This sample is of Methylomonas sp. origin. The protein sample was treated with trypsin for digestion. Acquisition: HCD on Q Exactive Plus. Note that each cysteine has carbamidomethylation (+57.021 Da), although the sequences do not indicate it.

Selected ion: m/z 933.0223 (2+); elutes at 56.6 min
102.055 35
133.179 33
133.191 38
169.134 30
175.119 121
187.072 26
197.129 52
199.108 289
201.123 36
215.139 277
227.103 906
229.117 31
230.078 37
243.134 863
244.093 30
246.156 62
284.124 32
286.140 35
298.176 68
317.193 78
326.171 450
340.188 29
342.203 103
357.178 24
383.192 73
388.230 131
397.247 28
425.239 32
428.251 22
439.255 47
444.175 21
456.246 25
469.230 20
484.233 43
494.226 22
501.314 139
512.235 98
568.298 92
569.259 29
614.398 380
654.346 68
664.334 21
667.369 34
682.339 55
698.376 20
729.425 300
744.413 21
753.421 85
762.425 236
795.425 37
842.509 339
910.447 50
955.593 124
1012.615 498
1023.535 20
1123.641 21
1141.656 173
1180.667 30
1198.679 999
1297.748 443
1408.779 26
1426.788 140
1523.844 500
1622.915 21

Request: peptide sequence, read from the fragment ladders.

The precursor appears at m/z 933.0223 with charge 2+; its neutral mass is 1864.030 Da.

y series from the C-terminal end, starting value H2O + H+ (19.018):
y1 175.119: +156.101 = R
y2 246.156: +71.037 = A
y3 317.193: +71.037 = A
y4 388.230: +71.037 = A
y5 501.314: +113.084 = L/I
y6 614.398: +113.084 = L/I
y7 729.425: +115.027 = D
y8 842.509: +113.084 = L/I
y9 955.593: +113.084 = L/I
y10 1012.615: +57.022 = G
y11 1141.656: +129.041 = E
y12 1198.679: +57.023 = G
y13 1297.748: +99.069 = V
y14 1426.788: +129.040 = E
y15 1523.844: +97.056 = P
y16 1622.915: +99.071 = V
End of the y ladder to MH+: 242.12 = a gap that fits E + L/I, or K + N (order open)

b series (read from the N-terminus; start 1.007, a proton):
b2 243.134: +242.127 = a gap that fits E + L/I, or K + N (order open)
b3 342.203: +99.069 = V
b4 439.255: +97.052 = P
b5 568.298: +129.043 = E
b6 667.369: +99.071 = V
b(n) 910.447: +243.078 = a gap that fits D + Q, or E + N (order open)
b(n) 1023.535: +113.088 = L/I

Combined: [242.127]VPEVGEGLLDLLAAAR. These steps give only the mass of each gap. Any L could be I.

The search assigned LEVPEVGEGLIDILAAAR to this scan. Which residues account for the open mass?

- LE: calculated 242.127, observed 242.127
The peptide's calculated mass is 1864.031 Da.

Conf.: secure
Explained peaks:
mz,ion
102.055,immonium E
169.134,internal-VP-CO
175.119,y1
187.072,internal-GE
197.129,internal-VP
199.108,internal-PE-CO
201.123,internal-EV-CO
215.139,a2
227.103,internal-PE
229.117,internal-EV
243.134,b2
244.093,internal-GEG
246.156,y2
286.140,internal-EVG
317.193,y3
326.171,internal-EVP
342.203,b3
357.178,internal-GEGL
383.192,internal-PEVG
388.230,y4
425.239,internal-VPEV
439.255,b4
501.314,y5
512.235,internal-PEVGE
568.298,b5
569.259,internal-PEVGEG
614.398,y6
667.369,b6
729.425,y7
753.421,y15-H2O²⁺
762.425,y15²⁺
842.509,y8
910.447,b9
955.593,y9
1012.615,y10
1023.535,b10
1123.641,y11-H2O
1141.656,y11
1180.667,y12-H2O
1198.679,y12
1297.748,y13
1408.779,y14-H2O
1426.788,y14
1523.844,y15
1622.915,y16